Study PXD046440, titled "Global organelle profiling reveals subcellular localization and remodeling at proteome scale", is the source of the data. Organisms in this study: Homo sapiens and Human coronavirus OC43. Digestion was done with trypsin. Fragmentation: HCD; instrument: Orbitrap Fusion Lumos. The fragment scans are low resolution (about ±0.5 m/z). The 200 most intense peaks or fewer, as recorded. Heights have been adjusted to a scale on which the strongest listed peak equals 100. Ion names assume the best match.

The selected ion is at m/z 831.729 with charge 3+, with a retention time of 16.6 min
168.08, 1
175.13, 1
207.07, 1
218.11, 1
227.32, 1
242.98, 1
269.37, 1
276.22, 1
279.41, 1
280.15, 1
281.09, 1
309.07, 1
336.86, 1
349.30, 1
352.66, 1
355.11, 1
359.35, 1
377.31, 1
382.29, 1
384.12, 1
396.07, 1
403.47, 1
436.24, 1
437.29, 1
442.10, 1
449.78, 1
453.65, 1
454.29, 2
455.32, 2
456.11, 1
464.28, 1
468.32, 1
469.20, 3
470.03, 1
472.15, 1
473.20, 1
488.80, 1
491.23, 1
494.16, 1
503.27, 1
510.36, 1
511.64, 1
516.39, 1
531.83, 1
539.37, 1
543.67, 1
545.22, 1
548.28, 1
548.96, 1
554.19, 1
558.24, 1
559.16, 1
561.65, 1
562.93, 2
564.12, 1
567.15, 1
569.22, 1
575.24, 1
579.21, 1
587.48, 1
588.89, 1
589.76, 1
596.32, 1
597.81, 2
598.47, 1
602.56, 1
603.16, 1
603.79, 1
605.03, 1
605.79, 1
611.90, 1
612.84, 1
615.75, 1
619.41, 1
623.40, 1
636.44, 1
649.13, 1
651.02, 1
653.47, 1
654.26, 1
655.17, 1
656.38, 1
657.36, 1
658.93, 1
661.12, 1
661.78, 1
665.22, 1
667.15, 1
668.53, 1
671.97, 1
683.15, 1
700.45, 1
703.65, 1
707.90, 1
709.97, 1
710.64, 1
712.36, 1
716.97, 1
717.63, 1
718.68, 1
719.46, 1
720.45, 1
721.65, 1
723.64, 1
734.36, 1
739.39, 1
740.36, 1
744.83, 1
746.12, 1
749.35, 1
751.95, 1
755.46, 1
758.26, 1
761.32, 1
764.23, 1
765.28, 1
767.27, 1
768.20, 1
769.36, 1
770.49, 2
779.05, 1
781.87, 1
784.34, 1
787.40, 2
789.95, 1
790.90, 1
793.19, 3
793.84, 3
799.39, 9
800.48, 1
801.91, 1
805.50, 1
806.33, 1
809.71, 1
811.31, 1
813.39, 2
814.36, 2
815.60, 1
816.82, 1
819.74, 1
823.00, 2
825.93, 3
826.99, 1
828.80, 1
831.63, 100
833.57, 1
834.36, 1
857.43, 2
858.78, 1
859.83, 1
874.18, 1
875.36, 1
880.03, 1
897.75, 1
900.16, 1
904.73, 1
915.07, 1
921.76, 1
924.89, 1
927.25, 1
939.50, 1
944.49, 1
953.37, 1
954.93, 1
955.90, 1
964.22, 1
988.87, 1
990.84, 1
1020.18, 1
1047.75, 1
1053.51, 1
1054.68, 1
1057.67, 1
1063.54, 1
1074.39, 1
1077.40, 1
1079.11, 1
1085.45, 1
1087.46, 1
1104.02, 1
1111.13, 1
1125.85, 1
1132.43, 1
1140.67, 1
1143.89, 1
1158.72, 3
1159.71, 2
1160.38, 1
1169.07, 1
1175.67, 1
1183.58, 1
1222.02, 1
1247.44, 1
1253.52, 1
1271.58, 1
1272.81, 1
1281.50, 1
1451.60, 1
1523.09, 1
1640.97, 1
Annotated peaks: 175.13 -> y1 +R; 619.41 -> y6; 720.45 -> y7 +T; 857.43 -> y8 +H; 944.49 -> y9 +S; 1057.67 -> y10 +I; 1158.72 -> y11 +T; 790.90 -> y15^2; 858.78 -> y16^2 +H; 964.22 -> y18^2 +PL; 793.84 -> y21^3 +RQS(+79.97); 1085.45 -> b9; 611.90 -> b10^2 +H; 469.20 -> b4-H3PO4; 562.93 -> b10-H3PO4^2; 799.39 -> precursor-H3PO4^3; 825.93 -> precursor-H2O^3; 470.03 -> b4-H3PO4 iso1; 721.65 -> y7 iso1; 1159.71 -> y11 iso1
Ranking:
1. DRQS(+79.97)PLHGNHITISHTQATGSR (prob. 80%)